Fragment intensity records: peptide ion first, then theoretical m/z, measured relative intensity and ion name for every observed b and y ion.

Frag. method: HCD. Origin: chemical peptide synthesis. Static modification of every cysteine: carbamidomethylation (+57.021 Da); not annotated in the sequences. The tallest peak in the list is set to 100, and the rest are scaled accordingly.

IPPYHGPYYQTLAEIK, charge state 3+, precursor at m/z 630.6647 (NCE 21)
147.113|2 y1
211.144|29 b2
260.197|6 y2
401.737|1 y7(2+)
460.277|3 y4
463.232|1 b8(2+)
544.764|2 b9(2+)
573.361|3 y5
608.319|1 b5
608.793|4 b10(2+)
613.327|2 y10(2+)
641.838|3 y11(2+)
659.317|2 b11(2+)
674.408|10 y6
710.367|4 y12(2+)
802.467|4 y7
815.899|3 b14(2+)
840.425|100 y14(2+)
888.951|24 y15(2+)
965.530|2 y8

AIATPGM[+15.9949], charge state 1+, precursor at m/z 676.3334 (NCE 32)
166.053|18 y1
185.128|5 b2
223.075|18 y2
256.166|7 b3
320.127|100 y3
357.213|6 b4
421.175|13 y4

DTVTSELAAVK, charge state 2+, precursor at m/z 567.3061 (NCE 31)
147.113|21 y1
217.082|39 b2
246.181|13 y2
316.150|7 b3
317.218|20 y3
388.255|17 y4
417.198|7 b4
501.340|13 y5
630.382|11 y6
717.414|53 y7
746.357|1 b7
818.462|100 y8
917.530|28 y9